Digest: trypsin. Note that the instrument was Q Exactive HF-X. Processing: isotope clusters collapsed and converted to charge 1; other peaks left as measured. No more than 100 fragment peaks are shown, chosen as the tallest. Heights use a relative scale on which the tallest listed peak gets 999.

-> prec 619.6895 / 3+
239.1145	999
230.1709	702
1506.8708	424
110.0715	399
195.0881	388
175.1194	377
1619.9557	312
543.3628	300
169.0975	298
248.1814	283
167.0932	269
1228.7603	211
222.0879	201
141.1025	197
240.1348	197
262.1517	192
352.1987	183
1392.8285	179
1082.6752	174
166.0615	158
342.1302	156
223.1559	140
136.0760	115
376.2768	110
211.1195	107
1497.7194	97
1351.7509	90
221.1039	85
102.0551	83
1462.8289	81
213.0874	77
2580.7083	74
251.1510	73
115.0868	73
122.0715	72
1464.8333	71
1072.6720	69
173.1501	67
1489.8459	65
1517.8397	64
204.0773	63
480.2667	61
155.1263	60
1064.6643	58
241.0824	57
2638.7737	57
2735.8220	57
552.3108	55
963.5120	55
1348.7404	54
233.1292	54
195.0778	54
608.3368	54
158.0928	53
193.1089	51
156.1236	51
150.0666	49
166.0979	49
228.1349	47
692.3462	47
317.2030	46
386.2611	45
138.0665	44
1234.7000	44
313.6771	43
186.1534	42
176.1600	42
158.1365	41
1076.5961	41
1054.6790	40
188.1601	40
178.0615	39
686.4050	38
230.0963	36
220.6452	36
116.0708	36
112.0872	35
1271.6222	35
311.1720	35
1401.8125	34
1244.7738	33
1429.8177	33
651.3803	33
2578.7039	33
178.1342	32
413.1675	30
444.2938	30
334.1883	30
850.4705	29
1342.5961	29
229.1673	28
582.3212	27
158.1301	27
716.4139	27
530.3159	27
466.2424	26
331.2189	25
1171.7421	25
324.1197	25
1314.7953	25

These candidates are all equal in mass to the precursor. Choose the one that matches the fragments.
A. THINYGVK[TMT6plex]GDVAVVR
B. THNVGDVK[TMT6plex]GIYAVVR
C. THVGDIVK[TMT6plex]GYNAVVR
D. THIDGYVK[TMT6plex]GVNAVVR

Answer: A
Ion types: b and y; matched: 9 for A, 3 for B, 4 for C and 4 for D.

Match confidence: 99%
Ion assignments:
mz,ion
110.0715,H immonium
112.0872,R-17 immonium
136.0760,Y immonium
158.0928,y1-17
175.1194,y1
211.1195,a2
221.1039,b2-18
230.1709,cleaved tag
239.1145,b2
334.1883,b3-18
352.1987,b3
444.2938,y4
466.2424,b4
530.3159,int. K[TMT6plex]GD
543.3628,y5
1072.6720,y8
1171.7421,y9
1228.7603,y10